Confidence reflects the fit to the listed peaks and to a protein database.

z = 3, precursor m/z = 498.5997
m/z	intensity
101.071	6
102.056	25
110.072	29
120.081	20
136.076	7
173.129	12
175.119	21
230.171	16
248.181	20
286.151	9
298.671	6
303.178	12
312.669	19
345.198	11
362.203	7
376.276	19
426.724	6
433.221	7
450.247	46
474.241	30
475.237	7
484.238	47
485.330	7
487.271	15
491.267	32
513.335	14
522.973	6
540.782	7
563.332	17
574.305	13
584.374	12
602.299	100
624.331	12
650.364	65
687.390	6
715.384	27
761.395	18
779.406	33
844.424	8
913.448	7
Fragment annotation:
175.119  y1 +R
303.178  y2 +Q
450.247  y3 +F
563.332  y4 +L
650.364  y5 +S
779.406  y6 +E
345.198  b1 +(tmt)-D
474.241  b2 +E
602.299  b3 +Q
715.384  b4 +L
844.424  b5 +E
286.151  y2-NH3
433.221  y3-NH3
761.395  y6-H2O
913.448  b6-H2O
574.305  a3
687.390  a4
101.071  imm. Q
102.056  imm. E
120.081  imm. F
230.171  whole tag
Proposed sequence: (tmt)-DEQLESLFQR - 0.99
Calculated mass: 1492.7725 Da
Precursor mass error: +3.2 ppm
Matched intensity: 64%
From protein: Eukaryotic translation initiation factor 2 subunit 1 (Eif2s1, P68101)
Taxon: Rattus norvegicus
Neutral mass: 1492.777 Da

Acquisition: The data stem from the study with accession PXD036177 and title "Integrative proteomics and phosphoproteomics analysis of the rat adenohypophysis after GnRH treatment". The sample is from Rattus norvegicus. Experimental condition: material: adenohypophysis; multiplexed conditions: negative control and GnRH (gonadorelin) treated. Cleaved with trypsin. The measurements used Q Exactive HF as the mass spectrometer and HCD for fragmentation.